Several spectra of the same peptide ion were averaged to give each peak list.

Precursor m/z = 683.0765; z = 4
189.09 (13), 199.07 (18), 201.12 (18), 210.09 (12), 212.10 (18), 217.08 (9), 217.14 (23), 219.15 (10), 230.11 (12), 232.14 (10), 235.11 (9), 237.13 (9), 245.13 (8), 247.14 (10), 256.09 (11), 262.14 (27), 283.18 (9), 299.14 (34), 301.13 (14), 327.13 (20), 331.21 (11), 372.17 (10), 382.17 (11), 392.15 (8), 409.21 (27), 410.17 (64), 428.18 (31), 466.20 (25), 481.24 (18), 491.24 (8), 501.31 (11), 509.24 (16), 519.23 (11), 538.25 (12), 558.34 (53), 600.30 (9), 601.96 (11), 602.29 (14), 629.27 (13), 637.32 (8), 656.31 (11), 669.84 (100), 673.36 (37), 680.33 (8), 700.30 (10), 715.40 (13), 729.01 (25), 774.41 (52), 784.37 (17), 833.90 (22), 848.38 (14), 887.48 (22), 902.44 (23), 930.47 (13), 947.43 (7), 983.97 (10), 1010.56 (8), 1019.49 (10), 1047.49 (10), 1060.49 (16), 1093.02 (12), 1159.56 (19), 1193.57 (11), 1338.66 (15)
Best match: ESGATVFAYHVNDPERYGVVEFDK - 99%
Formula: C123H177N31O40; Matched intensity: 48%; Bonds covered: 12 of 23; From protein: Glucose-1-phosphate thymidylyltransferase 1 (rfbA, P37744); Stretches of unproven order: E1-S2, G3-V6, N12-D13, P14-V19, D23-K24
Ions assigned: 189.09 a2, 199.07 b2-H2O, 212.10 internal GAT-H2O, 217.08 b2, 230.11 internal GAT, 256.09 b3-H2O, 262.14 y2, 327.13 b4-H2O, 372.17 internal AYH, 382.17 internal FAY, 409.21 y3, 428.18 b5-H2O, 466.20 internal HVND, 481.24 internal VFAY, 519.23 internal FAYH, 538.25 y4, 601.96 y15+++, 602.29 y15+++ M+1, 637.32 y5, 656.31 y16+++, 669.84 y11++, 729.01 y18+++, 784.37 y13++, 833.90 y14++, 902.44 y15++, 983.97 y16++, 1019.49 y17++, 1093.02 y18++, 1338.66 y11

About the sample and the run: The sample is from Escherichia coli. Fragmentation | HCD.